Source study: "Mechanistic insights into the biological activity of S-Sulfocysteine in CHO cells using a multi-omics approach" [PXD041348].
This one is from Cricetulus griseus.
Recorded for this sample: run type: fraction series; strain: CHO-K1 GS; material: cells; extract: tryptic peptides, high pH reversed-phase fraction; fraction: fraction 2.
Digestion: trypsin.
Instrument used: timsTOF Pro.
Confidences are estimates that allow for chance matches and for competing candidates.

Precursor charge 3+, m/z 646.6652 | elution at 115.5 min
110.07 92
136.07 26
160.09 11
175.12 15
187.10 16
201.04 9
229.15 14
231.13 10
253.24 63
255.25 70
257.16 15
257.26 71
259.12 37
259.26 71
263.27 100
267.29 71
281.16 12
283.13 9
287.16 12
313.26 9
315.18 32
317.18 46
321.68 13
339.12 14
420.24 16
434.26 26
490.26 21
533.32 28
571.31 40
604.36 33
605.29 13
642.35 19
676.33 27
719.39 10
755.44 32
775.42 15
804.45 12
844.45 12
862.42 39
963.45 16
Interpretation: [+304.2071]-DLANGSITWADVESR [confident]
Modifications: a TMTpro tag on the N-terminus | Calculated mass: 1936.9815 Da | Precursor error: -4.0 ppm | Intensity explained: 16% | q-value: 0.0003 | Observed mass: 1936.974 Da
Peak assignments: 175.12 is y1; 490.26 is y4; 605.29 is y5; 676.33 is y6; 963.45 is y8; 420.24 is b1; 533.32 is b2; 604.36 is b3; 775.42 is b5; 844.45 is b6-H2O